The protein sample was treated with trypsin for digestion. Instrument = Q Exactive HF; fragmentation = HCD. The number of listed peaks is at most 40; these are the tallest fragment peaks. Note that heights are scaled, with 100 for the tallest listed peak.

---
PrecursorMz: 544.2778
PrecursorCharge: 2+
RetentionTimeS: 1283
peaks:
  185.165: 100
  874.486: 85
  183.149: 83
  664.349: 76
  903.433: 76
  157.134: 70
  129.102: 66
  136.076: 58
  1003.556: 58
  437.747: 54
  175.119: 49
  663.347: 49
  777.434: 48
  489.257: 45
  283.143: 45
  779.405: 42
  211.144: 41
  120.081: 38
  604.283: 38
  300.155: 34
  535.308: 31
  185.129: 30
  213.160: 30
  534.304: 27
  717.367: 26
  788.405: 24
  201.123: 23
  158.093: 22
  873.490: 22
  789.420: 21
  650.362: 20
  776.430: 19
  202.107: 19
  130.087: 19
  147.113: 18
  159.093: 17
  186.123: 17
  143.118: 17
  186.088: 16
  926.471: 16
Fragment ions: 175.119: y1+ +R, 489.257: y4+ +GWA, 604.283: y5+ +D, 717.367: y6+ +L, 788.405: y7+ +A, 903.433: y8+ +D, 185.129: b2+ +AL, 300.155: b3+ +D, 158.093: y1-NH3+, 157.134: a2+, 159.093: imm. W
Proposed peptide: ALDALDGWAR, 99%
Molecular formula: C48H74N14O15; Error: -4.4 ppm; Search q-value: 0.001; Measured neutral mass: 1086.541 Da; Stretches of unproven order: A1-L2, G7-A9